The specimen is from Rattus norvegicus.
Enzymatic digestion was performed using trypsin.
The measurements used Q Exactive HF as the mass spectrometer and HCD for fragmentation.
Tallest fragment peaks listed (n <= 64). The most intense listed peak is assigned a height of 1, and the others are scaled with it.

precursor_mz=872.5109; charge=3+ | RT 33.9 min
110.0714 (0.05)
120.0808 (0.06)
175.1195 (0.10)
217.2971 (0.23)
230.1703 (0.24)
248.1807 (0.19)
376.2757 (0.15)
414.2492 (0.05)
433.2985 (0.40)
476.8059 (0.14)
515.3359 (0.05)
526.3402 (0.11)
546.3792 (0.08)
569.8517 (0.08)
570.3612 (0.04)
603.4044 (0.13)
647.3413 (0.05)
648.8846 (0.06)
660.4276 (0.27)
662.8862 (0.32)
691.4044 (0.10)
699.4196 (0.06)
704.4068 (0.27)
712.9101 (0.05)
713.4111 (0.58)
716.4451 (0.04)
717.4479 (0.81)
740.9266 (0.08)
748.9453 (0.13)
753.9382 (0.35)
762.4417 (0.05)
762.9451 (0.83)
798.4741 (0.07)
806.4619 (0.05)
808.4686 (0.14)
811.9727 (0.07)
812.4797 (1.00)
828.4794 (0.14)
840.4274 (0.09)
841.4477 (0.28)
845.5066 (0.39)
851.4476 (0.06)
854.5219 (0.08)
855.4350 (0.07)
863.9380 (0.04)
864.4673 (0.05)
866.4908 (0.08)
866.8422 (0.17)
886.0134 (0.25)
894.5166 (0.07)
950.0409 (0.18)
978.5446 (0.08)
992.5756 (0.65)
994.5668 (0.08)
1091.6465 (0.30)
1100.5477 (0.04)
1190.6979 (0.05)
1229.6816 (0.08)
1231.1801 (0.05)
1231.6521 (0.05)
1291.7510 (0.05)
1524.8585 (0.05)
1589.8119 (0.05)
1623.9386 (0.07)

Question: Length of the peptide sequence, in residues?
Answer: It has 19 residues.

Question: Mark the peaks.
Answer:
110.0714 imm H
120.0808 imm F
230.1703 tag ion
376.2757 y1+
433.2985 y2+
476.8059 b4++
526.3402 b5++
546.3792 y3+
569.8517 b6++
603.4044 y4+
660.4276 y5+
662.8862 b8++
704.4068 b9-H2O++
713.4111 b9++
717.4479 y6+
753.9382 b10-H2O++
762.9451 b10++
812.4797 b11++
828.4794 y7-NH3+
845.5066 y7+
866.8422 prec-NH3+++
886.0134 b12++
950.0409 b13++
978.5446 b14++
992.5756 y8+
1091.6465 y9+
1190.6979 y10+
1291.7510 y11+
1623.9386 b11+

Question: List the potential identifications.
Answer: (tmt)-VK(tmt)HEVSGETVVFQGGGLGK(tmt)
How sure: 0.99
Alternatives: none in contention

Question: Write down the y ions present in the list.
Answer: y1, y2, y3, y4, y5, y6, y7, y8, y9, y10 and y11.

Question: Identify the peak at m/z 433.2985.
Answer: m/z 433.2985 is identified as y2+, representing the last 2 residues (GK), charge 1+.

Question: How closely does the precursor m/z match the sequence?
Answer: The mass error is +2.2 ppm, as the calculated m/z is 872.5090.

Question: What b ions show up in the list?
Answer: b4, b5, b6, b8, b9, b10, b11, b12, b13 and b14.